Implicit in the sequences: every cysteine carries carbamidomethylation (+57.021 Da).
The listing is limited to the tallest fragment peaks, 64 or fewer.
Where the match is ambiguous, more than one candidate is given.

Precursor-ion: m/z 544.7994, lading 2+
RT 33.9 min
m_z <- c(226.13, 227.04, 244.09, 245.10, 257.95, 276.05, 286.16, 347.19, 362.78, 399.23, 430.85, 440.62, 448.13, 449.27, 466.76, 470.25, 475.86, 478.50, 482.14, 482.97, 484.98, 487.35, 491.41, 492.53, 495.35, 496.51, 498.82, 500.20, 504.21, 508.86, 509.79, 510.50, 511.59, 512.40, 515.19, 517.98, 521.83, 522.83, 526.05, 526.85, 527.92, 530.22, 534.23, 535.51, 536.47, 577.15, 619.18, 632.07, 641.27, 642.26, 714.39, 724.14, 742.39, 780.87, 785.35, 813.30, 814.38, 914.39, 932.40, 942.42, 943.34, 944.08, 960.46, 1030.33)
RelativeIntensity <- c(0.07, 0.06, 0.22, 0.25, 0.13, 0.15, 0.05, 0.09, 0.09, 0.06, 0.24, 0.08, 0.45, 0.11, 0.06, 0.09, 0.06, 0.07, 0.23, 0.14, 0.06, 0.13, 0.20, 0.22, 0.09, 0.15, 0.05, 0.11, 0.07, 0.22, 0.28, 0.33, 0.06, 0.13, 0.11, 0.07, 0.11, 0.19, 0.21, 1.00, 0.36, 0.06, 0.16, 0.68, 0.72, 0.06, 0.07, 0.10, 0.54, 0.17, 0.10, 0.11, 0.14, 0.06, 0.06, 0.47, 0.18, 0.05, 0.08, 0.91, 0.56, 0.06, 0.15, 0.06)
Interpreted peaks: b(8) (942.42); parent-H2O++ (535.51); b(8) iso1 (943.34); b(5) (641.27); b(7) (813.30); y(4) (448.13); b(7) iso1 (814.38); b(5) iso1 (642.26); y(2) (276.05); b(6) (742.39); y(4) iso1 (449.27); y(3) (347.19); y(8) (932.40); y(8)++ (466.76); y(5) (577.15); b(3) (399.23); b(2) (286.16)
ID: REILETAEK - very high, 99%
Modifications: none; Chemical formula: C46H81N13O17; Calculated monoisotopic mass: 1087.5873 Da; Precursor mass error: -2.8 ppm; Matched intensity: 38%; Cleavages seen: 8 of 8; Protein: Uncharacterized protein (PIBRA_LOCUS11837, A0A9P0TRC7); Measured neutral mass: 1087.584 Da

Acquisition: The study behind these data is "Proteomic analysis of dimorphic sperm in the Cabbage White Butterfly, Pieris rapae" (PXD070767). The sample originates from Pieris rapae rapae. Sample conditions: health: wild-caught adult male. Proteolysis: trypsin. Acquisition details: instrument Orbitrap Fusion Lumos, fragmentation CID. Fragment tolerance: 0.5 m/z.